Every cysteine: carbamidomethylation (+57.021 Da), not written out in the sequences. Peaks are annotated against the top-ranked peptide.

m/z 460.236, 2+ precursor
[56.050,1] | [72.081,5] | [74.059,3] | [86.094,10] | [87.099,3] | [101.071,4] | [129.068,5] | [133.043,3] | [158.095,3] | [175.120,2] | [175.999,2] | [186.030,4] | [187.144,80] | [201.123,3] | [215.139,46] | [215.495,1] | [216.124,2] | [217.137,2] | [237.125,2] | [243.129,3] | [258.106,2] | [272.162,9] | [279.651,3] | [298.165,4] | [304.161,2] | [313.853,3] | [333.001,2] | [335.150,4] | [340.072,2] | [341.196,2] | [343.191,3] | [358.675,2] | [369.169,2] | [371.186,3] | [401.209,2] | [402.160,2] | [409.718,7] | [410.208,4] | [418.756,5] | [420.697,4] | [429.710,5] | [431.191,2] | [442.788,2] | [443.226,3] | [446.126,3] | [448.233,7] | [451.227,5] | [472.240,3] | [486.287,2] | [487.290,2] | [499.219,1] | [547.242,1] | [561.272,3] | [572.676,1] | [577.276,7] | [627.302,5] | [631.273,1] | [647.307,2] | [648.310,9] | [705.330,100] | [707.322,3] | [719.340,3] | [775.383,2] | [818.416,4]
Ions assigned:
175.120  y1 +R
335.150  y2 +C
448.233  y3 +L
577.276  y4 +E
648.310  y5 +A
705.330  y6 +G
818.416  y7 +L
409.718  y7 2+
215.139  b2 +TL
272.162  b3 +G
343.191  b4 +A
472.240  b5 +E
158.095  y1-NH3
74.059  a1
187.144  a2
451.227  precursor-H2O 2+
258.106  internal GAE
86.094  imm L/I
133.043  imm C(cam)
Suggested sequence: TLGAELCR
Certainty: 99%
Also possible: none
Modifications: only the fixed ones
Matched intensity: 72%
Bond coverage: 7 of 7
Protein match: NADH dehydrogenase, subunit CD (Ubiquinone) (nuoCD, I3R386)
Protein positions: 280-287
Organism: Haloferax mediterranei
Neutral mass: 918.457 Da
Stretches of unproven order: none

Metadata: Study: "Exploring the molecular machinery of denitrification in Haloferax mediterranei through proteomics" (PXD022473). Sample: Haloferax mediterranei ATCC 33500. Sample conditions: strain: R-4 (ATCC 33500); material: membrane fraction (detergent micelles); genotype: wild type; treatment: anaerobic with 50 mM nitrate (denitrifying); time: 6 days anaerobic incubation; medium: 20% salt water with 0.5% yeast extract; extract: Triton X-100 solubilised membrane proteins; method: reversed-phase peptide LC, positive ESI QTOF, Auto MS/MS. The digesting enzyme was trypsin. Fragmentation by CID.